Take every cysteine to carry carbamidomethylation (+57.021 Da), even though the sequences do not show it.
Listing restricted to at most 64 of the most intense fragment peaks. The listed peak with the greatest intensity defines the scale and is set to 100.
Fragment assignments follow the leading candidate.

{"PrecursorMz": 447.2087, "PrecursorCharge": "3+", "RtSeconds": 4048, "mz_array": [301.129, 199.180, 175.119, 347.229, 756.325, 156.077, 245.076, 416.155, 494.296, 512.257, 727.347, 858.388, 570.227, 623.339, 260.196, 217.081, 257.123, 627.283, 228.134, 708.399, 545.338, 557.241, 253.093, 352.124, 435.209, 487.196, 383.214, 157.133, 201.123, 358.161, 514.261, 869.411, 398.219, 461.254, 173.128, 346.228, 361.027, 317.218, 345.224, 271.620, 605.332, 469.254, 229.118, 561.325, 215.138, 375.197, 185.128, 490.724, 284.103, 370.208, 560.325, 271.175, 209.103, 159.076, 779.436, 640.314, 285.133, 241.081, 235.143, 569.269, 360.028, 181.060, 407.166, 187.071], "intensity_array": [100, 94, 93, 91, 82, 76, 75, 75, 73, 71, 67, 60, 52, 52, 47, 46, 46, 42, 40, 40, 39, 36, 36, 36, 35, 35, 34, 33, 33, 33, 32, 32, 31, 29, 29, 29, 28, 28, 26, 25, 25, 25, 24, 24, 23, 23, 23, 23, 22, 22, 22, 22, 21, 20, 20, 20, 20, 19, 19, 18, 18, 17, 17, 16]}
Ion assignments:
301.13 b2
347.23 y3
416.16 b3
494.30 y4
570.23 b5-H2O
623.34 y5
260.20 y2
487.20 b4
605.33 y5-H2O
Rank 1: YHDATEEFSLK (99%)
Modified residues: none | Precursor mass error: -3.7 ppm | Explained intensity: 22% | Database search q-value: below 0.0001 | Protein: ABC-three component systems C-terminal domain-containing protein (SPO1234, Q5LU24) | Location: 251-261 | Species: Ruegeria pomeroyi | Precursor neutral mass: 1338.604 Da | Order not shown by the fragments: Y1-H2, T5-E6, L10-K11

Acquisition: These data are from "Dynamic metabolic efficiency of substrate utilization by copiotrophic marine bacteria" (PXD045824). Organisms in this study: Alteromonas macleodii and Ruegeria pomeroyi DSS-3. Sample details: strain: DSS-3; material: cells; medium: acetate. Proteins were digested with trypsin. The peptides were measured on Orbitrap Fusion.